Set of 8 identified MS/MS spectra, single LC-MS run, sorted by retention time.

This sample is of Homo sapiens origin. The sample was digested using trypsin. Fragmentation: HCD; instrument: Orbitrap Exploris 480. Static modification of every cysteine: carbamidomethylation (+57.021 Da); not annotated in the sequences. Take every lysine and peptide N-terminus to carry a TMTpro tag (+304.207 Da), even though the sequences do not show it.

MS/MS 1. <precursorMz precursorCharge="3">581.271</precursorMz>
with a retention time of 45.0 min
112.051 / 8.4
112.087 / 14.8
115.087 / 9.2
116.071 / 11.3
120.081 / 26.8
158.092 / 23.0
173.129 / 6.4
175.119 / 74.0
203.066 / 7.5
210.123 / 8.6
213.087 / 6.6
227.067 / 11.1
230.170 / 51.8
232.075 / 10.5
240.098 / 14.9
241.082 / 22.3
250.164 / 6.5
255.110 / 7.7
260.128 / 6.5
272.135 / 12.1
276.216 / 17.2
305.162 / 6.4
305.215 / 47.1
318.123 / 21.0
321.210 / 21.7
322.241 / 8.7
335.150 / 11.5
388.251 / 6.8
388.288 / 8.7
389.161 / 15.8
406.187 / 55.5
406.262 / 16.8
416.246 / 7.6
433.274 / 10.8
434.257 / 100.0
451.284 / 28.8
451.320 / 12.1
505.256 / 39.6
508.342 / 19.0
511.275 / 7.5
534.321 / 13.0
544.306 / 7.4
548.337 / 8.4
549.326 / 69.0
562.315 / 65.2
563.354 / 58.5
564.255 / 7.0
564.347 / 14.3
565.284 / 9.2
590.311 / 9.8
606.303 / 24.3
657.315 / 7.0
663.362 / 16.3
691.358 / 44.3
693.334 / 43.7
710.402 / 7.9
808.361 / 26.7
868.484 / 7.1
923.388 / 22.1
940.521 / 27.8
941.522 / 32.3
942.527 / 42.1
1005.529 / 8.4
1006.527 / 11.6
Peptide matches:
- EQEQDDSTVACR - firm, 99%
Fragment ions: R-17 immonium 112.087; y1-17 158.092; y1 175.119; int(DS) 203.066; int(AC) 232.075; tag ion 305.215; y2-17 318.123; y2 335.150; y3-17 389.161; y3 406.187; a1 406.262; b1 434.257; y4 505.256; a2 534.321; b2-18 544.306; b2 562.315; y5 606.303; a3 663.362; b3 691.358; y6 693.334; y7 808.361; y8 923.388

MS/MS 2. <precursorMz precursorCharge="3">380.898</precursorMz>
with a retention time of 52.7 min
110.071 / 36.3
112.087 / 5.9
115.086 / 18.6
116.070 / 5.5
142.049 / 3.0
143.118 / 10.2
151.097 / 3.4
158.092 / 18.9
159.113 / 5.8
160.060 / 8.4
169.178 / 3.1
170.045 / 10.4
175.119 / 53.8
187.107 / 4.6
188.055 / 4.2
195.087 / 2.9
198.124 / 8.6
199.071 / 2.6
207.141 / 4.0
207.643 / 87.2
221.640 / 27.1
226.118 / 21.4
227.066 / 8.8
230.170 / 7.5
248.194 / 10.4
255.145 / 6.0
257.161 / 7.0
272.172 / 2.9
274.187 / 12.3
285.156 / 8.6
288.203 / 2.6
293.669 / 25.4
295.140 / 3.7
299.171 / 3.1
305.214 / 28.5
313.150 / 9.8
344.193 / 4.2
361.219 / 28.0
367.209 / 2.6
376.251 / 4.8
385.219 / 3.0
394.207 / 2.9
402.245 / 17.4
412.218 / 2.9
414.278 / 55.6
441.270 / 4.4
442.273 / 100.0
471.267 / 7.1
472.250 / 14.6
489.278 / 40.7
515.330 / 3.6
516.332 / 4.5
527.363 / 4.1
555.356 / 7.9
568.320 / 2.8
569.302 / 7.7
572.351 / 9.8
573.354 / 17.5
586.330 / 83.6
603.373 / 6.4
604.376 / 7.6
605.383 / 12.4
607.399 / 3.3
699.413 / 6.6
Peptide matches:
- HLPQSVR - firm, 99%
Fragment ions: H immonium 110.071; R-17 immonium 112.087; y1-17 158.092; int(SV-28) 159.113; y1 175.119; int(SV) 187.107; int(PQ-28) 198.124; b1^2 221.640; int(PQ) 226.118; y2-17 257.161; y2 274.187; y5-17^2 285.156; y5^2 293.669; int(PQS-18) 295.140; tag ion 305.214; int(PQS) 313.150; y3-17 344.193; y3 361.219; int(PQSV) 412.218; a1 414.278; b1 442.273; y4-18 471.267; y4-17 472.250; y4 489.278; a2 527.363; b2 555.356; y5-18 568.320; y5-17 569.302; y5 586.330; y6 699.413

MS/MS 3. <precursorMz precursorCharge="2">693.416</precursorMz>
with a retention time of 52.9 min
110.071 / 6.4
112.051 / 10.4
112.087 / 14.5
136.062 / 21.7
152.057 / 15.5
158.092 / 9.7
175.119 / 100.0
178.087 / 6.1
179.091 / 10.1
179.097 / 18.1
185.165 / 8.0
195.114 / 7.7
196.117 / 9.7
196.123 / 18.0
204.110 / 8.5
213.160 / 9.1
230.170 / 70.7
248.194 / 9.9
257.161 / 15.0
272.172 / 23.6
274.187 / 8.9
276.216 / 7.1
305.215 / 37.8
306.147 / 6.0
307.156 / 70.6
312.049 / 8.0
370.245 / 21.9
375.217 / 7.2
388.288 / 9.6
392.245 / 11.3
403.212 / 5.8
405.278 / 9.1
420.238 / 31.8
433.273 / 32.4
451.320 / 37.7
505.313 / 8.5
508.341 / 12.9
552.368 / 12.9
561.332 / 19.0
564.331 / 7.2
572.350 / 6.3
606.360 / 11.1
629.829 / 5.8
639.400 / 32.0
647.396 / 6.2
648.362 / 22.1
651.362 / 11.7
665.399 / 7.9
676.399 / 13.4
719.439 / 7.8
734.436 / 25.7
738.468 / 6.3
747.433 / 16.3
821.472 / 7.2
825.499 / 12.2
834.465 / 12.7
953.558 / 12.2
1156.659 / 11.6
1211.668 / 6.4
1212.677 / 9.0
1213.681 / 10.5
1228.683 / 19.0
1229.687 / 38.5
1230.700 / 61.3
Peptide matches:
- QQSVSTK - firm, 99%
Fragment ions: tag ion 305.215; a1 405.278; b1 433.273; y1 451.320; y2 552.368; b2 561.332; y3 639.400; b3 648.362; a4 719.439; y4 738.468; b4 747.433; y5 825.499; b5 834.465; y6 953.558

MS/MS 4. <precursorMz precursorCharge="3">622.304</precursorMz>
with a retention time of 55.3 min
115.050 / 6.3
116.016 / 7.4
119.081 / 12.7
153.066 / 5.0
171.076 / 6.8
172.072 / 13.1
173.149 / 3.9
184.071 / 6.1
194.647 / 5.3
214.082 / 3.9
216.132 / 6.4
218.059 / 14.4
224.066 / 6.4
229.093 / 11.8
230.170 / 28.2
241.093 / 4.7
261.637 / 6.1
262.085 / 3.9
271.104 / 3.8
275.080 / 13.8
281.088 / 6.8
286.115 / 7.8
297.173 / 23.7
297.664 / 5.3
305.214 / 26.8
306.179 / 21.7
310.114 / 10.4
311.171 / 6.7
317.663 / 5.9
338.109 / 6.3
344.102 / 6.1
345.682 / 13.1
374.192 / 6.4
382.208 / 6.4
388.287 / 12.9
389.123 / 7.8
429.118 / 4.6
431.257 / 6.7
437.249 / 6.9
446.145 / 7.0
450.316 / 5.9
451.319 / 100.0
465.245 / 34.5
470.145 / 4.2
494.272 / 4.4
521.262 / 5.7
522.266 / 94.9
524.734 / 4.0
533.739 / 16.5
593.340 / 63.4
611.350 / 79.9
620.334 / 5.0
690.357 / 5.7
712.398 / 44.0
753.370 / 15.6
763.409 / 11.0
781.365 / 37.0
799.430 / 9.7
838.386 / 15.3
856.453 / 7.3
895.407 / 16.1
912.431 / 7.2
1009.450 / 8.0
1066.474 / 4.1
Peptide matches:
- CGVCGGNGSTCK - firm, 99%
Fragment ions: int(GG) 115.050; int(GN) 172.072; int(CG) 218.059; int(GGN) 229.093; int(TC) 262.085; int(CGG) 275.080; int(GGNG) 286.115; y2-17^2 297.664; tag ion 305.214; y2^2 306.179; int(CGGN) 389.123; a1 437.249; y1 451.319; b1 465.245; a2 494.272; b2 522.266; a3 593.340; y2 611.350; y3 712.398; a4 753.370; b4 781.365; y4 799.430; b5 838.386; y5 856.453; b6 895.407; b7 1009.450; b8 1066.474

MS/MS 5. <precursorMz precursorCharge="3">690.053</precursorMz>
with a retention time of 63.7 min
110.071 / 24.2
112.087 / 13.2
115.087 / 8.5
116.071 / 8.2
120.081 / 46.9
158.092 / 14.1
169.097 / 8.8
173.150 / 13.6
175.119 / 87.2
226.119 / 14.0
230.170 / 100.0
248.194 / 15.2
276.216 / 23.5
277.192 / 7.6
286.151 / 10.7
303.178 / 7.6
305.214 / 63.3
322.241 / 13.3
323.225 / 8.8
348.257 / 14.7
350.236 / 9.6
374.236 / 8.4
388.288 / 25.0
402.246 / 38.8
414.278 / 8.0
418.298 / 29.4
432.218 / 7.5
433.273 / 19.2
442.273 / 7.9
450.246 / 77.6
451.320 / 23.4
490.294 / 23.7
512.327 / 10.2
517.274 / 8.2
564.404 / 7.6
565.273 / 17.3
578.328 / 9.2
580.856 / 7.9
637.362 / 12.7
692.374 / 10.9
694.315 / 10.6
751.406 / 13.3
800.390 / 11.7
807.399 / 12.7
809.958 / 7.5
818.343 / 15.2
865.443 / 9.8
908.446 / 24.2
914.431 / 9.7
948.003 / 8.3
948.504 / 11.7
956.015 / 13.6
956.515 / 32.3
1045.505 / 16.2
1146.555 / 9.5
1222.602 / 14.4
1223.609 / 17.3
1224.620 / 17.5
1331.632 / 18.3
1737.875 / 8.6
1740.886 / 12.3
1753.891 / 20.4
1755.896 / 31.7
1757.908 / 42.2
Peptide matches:
- KGQTHTLEDFQR - firm, 99%
Fragment ions: H immonium 110.071; R-17 immonium 112.087; F immonium 120.081; y1-17 158.092; y1 175.119; y2-17 286.151; y2 303.178; tag ion 305.214; y3 450.246; b4^2 512.327; y4 565.273; b5^2 580.856; y5 694.315; y6 807.399; b9^2 809.958; y7 908.446; y8 1045.505; y9 1146.555; y11 1331.632

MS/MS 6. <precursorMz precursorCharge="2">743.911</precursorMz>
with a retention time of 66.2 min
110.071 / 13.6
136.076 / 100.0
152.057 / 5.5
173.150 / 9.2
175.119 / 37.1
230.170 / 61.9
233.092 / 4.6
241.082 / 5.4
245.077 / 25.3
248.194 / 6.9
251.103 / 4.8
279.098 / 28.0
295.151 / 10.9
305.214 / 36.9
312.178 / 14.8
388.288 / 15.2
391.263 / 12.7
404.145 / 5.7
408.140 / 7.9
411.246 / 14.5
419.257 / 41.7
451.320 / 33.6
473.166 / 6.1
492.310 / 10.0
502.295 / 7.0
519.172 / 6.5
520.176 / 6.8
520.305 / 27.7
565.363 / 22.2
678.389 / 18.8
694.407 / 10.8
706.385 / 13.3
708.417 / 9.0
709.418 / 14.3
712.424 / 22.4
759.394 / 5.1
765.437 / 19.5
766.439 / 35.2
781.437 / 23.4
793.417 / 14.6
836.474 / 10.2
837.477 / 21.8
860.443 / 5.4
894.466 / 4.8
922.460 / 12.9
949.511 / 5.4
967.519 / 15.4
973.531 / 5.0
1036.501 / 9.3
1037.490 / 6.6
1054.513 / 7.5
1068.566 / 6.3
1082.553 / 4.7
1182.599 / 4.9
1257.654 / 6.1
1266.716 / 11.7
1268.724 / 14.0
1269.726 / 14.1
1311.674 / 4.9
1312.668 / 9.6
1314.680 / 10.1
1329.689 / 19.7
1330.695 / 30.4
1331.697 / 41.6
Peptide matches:
- NTWSENK - firm, 99%
Fragment ions: tag ion 305.214; a1 391.263; b1 419.257; y1 451.320; a2 492.310; b2-18 502.295; b2 520.305; y2 565.363; a3 678.389; y3 694.407; b3 706.385; y4 781.437; b4 793.417; a5 894.466; b5 922.460; y5-18 949.511; y5 967.519; b6 1036.501; y6 1068.566

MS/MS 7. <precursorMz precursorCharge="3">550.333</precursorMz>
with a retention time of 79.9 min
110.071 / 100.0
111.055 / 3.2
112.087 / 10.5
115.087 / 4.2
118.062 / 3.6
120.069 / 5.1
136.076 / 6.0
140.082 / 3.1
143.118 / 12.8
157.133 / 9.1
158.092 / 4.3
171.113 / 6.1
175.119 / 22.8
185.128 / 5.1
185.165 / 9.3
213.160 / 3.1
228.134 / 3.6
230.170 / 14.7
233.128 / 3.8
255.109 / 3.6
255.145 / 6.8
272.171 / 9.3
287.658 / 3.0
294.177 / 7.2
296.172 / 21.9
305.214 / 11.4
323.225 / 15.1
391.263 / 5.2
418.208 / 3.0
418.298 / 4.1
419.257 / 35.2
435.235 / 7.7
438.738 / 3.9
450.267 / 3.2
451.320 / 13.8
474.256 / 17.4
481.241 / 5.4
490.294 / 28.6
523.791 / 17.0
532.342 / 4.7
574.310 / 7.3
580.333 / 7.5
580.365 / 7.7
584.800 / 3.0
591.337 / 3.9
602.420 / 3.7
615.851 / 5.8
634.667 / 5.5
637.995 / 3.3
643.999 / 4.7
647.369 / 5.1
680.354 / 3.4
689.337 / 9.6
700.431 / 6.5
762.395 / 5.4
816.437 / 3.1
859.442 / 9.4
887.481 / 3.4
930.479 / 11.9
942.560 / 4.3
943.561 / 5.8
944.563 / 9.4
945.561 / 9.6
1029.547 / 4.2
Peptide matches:
- GQPLQAAVEK - good, 90%
Fragment ions: tag ion 305.214; y1 451.320; b2 490.294; y2 580.365; b4 700.431

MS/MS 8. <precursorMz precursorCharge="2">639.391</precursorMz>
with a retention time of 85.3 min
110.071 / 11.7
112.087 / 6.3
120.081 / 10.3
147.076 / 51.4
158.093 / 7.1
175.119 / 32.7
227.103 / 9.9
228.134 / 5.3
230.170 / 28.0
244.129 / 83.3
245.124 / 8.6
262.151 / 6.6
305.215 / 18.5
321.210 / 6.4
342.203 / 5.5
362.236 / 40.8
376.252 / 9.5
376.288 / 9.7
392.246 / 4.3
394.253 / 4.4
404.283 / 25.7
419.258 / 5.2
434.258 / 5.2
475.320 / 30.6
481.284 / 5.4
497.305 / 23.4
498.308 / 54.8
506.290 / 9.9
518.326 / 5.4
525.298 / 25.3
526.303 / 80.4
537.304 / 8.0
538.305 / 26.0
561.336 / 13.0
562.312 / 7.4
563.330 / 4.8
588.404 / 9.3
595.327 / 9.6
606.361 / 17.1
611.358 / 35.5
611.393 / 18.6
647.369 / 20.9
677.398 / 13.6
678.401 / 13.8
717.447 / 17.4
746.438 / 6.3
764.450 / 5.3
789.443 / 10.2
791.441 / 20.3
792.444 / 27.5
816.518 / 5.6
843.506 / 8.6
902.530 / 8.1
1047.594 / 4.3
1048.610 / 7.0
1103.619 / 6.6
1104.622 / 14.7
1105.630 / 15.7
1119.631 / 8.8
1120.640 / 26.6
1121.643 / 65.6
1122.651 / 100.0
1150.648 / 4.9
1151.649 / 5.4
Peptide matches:
- AVLEVTVSR - good, 90%
Fragment ions: R-17 immonium 112.087; y1-17 158.093; y1 175.119; y2-17 245.124; y2 262.151; tag ion 305.215; b1 376.252; b2 475.320; y5 561.336; b3 588.404; b4 717.447; b5 816.518; y8 902.530